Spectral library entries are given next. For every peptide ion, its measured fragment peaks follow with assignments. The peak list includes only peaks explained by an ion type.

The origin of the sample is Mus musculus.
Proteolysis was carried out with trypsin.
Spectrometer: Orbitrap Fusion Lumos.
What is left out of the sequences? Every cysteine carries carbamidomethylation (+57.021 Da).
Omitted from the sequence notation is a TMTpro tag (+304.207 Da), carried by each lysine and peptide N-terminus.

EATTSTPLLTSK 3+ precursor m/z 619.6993
286.139   11 "int. STP"
305.214   49 "cleaved tag"
406.262   9 "a1+"
434.257   28 "b1+"
451.320   100 "y1+"
505.293   27 "b2+"
538.352   51 "y2+"
588.331   15 "b3-H2O+"
606.341   35 "b3+"
639.399   56 "y3+"
689.378   33 "b4-H2O+"
707.390   24 "b4+"
752.483   21 "y4+"
776.410   35 "b5-H2O+"
794.420   15 "b5+"
867.472   9 "a6+"
877.458   43 "b6-H2O+"
895.467   20 "b6+"
Confidence: secure

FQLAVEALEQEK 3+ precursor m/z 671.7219
120.081   1 "imm F"
143.118   1 "int. AV-CO"
157.133   2 "int. LA-CO"
171.113   2 "int. AV"
185.128   2 "int. LA"
201.087   2 "int. EA"
215.139   2 "int. LE-CO"
229.118   7 "int. VE"
240.098   4 "int. EQ-H2O"
243.134   3 "int. LE"
258.108   2 "int. EQ"
300.155   4 "int. AVE"
305.214   4 "cleaved tag"
314.171   1 "int. EAL"
345.710   5 "y3-H2O++"
424.288   1 "a1+"
451.320   30 "y1+"
452.283   7 "b1+"
552.346   1 "a2+"
562.352   6 "y2-H2O+"
580.341   27 "b2+"
580.366   10 "y2+"
665.430   3 "a3+"
690.410   2 "y3-H2O+"
691.394   8 "y3-NH3+"
693.425   51 "b3+"
708.421   13 "y3+"
736.468   2 "a4+"
764.462   100 "b4+"
819.453   4 "y4-H2O+"
820.439   2 "y4-NH3+"
835.536   2 "a5+"
837.463   12 "y4+"
863.531   32 "b5+"
950.547   4 "y5+"
992.573   19 "b6+"
1021.584   2 "y6+"
1063.610   15 "b7+"
1176.694   1 "b8+"
Confidence: secure